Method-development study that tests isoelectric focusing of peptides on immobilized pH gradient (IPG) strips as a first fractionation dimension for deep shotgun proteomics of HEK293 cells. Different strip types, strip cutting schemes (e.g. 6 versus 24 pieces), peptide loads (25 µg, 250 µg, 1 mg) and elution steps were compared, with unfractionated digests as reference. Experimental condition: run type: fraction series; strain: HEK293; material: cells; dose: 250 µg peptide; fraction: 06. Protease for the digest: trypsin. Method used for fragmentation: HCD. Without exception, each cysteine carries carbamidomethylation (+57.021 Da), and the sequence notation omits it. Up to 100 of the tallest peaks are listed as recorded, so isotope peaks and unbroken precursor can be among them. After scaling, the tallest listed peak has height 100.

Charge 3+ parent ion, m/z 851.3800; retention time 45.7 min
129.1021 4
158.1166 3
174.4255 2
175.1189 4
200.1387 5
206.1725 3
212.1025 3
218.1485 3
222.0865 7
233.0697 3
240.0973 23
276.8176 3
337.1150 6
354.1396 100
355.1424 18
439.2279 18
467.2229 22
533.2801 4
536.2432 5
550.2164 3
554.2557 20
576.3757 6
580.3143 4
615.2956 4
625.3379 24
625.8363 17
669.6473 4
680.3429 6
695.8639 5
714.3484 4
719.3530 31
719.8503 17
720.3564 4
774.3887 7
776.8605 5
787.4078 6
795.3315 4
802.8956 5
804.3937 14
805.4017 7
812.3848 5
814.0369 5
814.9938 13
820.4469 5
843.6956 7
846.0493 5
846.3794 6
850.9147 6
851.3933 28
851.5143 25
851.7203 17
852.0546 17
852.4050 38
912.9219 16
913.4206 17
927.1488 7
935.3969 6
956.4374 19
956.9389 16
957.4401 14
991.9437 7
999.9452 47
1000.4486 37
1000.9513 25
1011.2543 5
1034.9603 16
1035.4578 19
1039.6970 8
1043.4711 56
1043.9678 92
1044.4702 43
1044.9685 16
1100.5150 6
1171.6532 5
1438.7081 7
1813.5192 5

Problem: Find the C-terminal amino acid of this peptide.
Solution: The residue is lysine (K).

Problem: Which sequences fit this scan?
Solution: [Gln->pyro-Glu]-QQNLSSSSNADQRPHDSHSFQAK
Probability: 0.90

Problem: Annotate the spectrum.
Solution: 218.1485 -> y2 | 580.3143 -> y5 | 804.3937 -> y7 | 719.3530 -> y12²⁺ | 776.8605 -> y13²⁺ | 812.3848 -> y14²⁺ | 912.9219 -> y16²⁺ | 956.4374 -> y17²⁺ | 999.9452 -> y18²⁺ | 1043.4711 -> y19²⁺ | 240.0973 -> b2 | 354.1396 -> b3 | 467.2229 -> b4 | 554.2557 -> b5 | 129.1021 -> y1-H2O | 200.1387 -> y2-H2O | 1034.9603 -> y19-NH3²⁺ | 222.0865 -> b2-H2O | 337.1150 -> b3-NH3 | 536.2432 -> b5-H2O | 212.1025 -> a2 | 439.2279 -> a4 | 355.1424 -> b3 isotope | 719.8503 -> y12²⁺ isotope | 720.3564 -> y12²⁺ 2nd isotope | 805.4017 -> y7 isotope | 913.4206 -> y16²⁺ isotope | 956.9389 -> y17²⁺ isotope | 957.4401 -> y17²⁺ 2nd isotope | 1000.4486 -> y18²⁺ isotope | 1000.9513 -> y18²⁺ 2nd isotope | 1035.4578 -> y19-NH3²⁺ isotope | 1043.9678 -> y19²⁺ isotope | 1044.4702 -> y19²⁺ 2nd isotope | 1044.9685 -> y19²⁺ 3rd isotope

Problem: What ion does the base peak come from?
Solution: Peak at m/z 354.1396, assigned b3: the first 3 residues (QQN), charge 1+.